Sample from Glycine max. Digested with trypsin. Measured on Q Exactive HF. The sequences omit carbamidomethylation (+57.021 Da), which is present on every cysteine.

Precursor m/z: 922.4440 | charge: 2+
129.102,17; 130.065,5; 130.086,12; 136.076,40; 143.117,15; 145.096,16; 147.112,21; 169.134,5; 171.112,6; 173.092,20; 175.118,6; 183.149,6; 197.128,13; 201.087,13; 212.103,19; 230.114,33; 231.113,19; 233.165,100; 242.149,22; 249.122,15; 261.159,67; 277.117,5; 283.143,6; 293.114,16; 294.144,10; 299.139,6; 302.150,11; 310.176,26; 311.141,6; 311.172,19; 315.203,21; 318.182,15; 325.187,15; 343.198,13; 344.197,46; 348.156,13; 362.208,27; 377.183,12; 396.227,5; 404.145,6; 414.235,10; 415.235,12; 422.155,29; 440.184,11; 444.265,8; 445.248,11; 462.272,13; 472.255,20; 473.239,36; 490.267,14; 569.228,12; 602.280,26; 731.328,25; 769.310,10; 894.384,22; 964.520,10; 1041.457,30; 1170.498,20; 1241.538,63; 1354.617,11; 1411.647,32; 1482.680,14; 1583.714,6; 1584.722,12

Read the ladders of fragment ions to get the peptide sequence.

Precursor m/z 922.4440 at 2+ works out to 1842.873 Da neutral mass.

y series, C-terminal residue first, counted from water plus a proton (19.018):
y1 147.112: +128.094 = K
y2 310.176: +163.064 = Y
y3 473.239: +163.063 = Y
y4 602.280: +129.041 = E
y5 731.328: +129.048 = E
y6 894.384: +163.056 = Y
y7 1041.457: +147.073 = F
y8 1170.498: +129.041 = E
y9 1241.538: +71.040 = A
y10 1354.617: +113.079 = L/I
y11 1411.647: +57.030 = G
y12 1482.680: +71.033 = A
y13 1583.714: +101.034 = T
Between the last y ion and the whole peptide (MH+): 260.17 = possibly F + L/I (order not shown)

b ions: N-terminus first, starting mass one proton (1.007):
b2 261.159: +260.152 = possibly F + L/I (order not shown)
b3 362.208: +101.049 = T
b 490.267: +128.059 = possibly Q, or A + G (order not shown)

Together the steps give (260.152 Da)TAGLAEFYEEYYK, with each open stretch written as its mass. Leu and Ile weigh the same, so both are written L.

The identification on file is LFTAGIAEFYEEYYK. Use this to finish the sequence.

260.152 Da is LF, whose residues add up to 260.152.
Its calculated mass is 1842.872 Da, and the precursor gives 1842.873.

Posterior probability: 99%
Peaks accounted for: 147.11 -> y1, 310.18 -> y2, 473.24 -> y3, 602.28 -> y4, 731.33 -> y5, 894.38 -> y6, 1041.46 -> y7, 1170.50 -> y8, 1241.54 -> y9, 1354.62 -> y10, 1411.65 -> y11, 1482.68 -> y12, 1583.71 -> y13, 261.16 -> b2, 362.21 -> b3, 490.27 -> b5, 129.10 -> y1-H2O, 130.09 -> y1-NH3, 344.20 -> b3-H2O, 415.24 -> b4-H2O, 472.26 -> b5-H2O, 233.17 -> a2, 462.27 -> a5, 143.12 -> internal-GI-CO, 145.10 -> internal-TA-CO, 171.11 -> internal-GI, 173.09 -> internal-TA, 201.09 -> internal-AE, 212.10 -> internal-TAG-H2O, 230.11 -> internal-TAG, 231.11 -> internal-FT-H2O, 242.15 -> internal-AGI, 249.12 -> internal-FT, 277.12 -> internal-EF, 283.14 -> internal-FY-CO, 293.11 -> internal-YE, 311.14 -> internal-FY, 343.20 -> internal-TAGI, 348.16 -> internal-AEF, 377.18 -> internal-FTAG, 404.15 -> internal-YEE-H2O, 422.16 -> internal-YEE, 440.18 -> internal-EFY, 569.23 -> internal-EFYE, 136.08 -> imm. Y